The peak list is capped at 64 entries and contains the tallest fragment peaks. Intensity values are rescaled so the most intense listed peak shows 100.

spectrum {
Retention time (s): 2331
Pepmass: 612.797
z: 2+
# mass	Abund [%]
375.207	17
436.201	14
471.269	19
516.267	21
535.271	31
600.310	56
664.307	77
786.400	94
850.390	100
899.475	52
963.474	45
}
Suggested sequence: FNLWEVM[Oxidation]GGR
P(correct): 99%
Modified residues: oxidation on M7; Theoretical neutral mass: 1223.5757 Da; Matched intensity: 78%; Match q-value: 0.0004; Measured neutral mass: 1223.579 Da; Stretches of unproven order: F1-N2, M7-R10
Peak labels:
436.201 → y4
535.271 → y5
664.307 → y6
850.390 → y7
963.474 → y8
375.207 → b3
471.269 → y5-CH4SO
600.310 → y6-CH4SO
899.475 → y8-CH4SO

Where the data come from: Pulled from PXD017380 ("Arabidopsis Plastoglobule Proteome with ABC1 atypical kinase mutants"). Sample source (organism): Arabidopsis thaliana. Conditions of this sample: strain: Col-0; time: 2.5 weeks growth; medium: soil, 16 hour photoperiod. Digested with trypsin. The instrument used was Q Exactive.